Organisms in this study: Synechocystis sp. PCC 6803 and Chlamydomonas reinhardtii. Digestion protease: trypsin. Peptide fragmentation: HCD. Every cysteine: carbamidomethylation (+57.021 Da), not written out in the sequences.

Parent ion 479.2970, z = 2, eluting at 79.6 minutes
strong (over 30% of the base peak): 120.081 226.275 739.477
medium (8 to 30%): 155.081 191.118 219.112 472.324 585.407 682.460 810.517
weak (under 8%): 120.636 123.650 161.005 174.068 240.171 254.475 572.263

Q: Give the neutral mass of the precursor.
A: Result 956.579 Da; calc: (m/z − 1.00728) × 2.

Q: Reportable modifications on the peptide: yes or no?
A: No, none.

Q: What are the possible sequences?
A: FAGPIAILR [firm]

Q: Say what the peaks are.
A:
120.081 → immonium F
155.081 → int GP
191.118 → a2
219.112 → b2
472.324 → y4
585.407 → y5
682.460 → y6
739.477 → y7
810.517 → y8

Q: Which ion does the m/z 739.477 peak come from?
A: m/z 739.477, ion y7, the last 7 residues (GPIAILR), charge 1+.